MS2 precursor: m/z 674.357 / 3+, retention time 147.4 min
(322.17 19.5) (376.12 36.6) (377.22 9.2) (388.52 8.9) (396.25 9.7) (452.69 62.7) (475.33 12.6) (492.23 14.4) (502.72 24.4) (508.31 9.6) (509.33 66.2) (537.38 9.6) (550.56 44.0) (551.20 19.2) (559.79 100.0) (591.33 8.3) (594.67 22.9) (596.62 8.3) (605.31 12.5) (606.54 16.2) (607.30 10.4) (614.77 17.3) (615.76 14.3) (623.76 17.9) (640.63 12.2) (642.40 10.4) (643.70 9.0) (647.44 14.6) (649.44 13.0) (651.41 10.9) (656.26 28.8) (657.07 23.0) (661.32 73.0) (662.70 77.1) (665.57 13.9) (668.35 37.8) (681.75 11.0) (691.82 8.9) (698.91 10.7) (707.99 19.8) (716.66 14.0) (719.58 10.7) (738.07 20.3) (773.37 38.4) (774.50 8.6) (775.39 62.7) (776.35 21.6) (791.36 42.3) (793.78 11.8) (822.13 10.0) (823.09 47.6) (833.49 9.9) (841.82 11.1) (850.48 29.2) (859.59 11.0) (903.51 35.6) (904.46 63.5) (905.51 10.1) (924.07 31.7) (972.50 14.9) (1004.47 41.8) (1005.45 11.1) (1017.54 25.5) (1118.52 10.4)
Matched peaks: y2 (322.17), y5 (661.32), y6 (775.39), y7 (903.51), y7^2+ (452.69), y8 (1004.47), y8^2+ (502.72), y14^2+ (823.09), b2 (492.23), b3 (605.31), b5 (791.36), b6 (904.46), b7 (1017.54), b7^2+ (509.33), b8 (1118.52), b9^2+ (623.76), b13^2+ (850.48), b14^2+ (924.07), b5-H2O (773.37), b9-H2O^2+ (614.77), b8^2+ or y9^2+ (559.79), precursor-H2O^3+ (668.35), b5-H2O M+1 (774.50), y6 M+1 (776.35), b6 M+1 (905.51), y8 M+1 (1005.45)
Hits:
- [TMT6plex]-M[Oxidation]DLADLLTQNPELFR (confidence 99%)
Modifications: a TMT 6/10/11-plex tag on the N-terminus and oxidation on M1; Molecular formula: C86[13C]4H146N21[15N]O28S; Bonds covered: 11 of 14; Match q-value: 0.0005; Protein match: Ubiquitin/ISG15-conjugating enzyme E2 L6 (UBE2L6, O14933); Position in protein: 123-137; Protein's organism: Homo sapiens; Observed mass: 2020.049 Da; Residues whose order the peaks leave open: A4-D5, P11-L13

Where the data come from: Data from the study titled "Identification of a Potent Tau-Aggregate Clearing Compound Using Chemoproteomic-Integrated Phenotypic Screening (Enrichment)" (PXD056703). The material is from Homo sapiens. Chemoproteomic target identification for a tau-aggregate clearing compound: SH-SY5Y cells were treated with photoaffinity/alkyne probe compounds with or without excess competitor compound, and probe-labelled proteins were enriched and quantified by TMT multiplexing. The study aims to find the protein targets (e.g. ER thioredoxin-domain proteins) that mediate tau aggregate clearance. Conditions of this sample: strain: SH-SY5Y; material: cell lysate; extract: streptavidin enrichment of probe-labelled proteins. The sample was digested using trypsin. Fragmentation was carried out by CID, with Orbitrap Fusion Lumos as the instrument. Expect fragment mass errors of up to 0.5 m/z.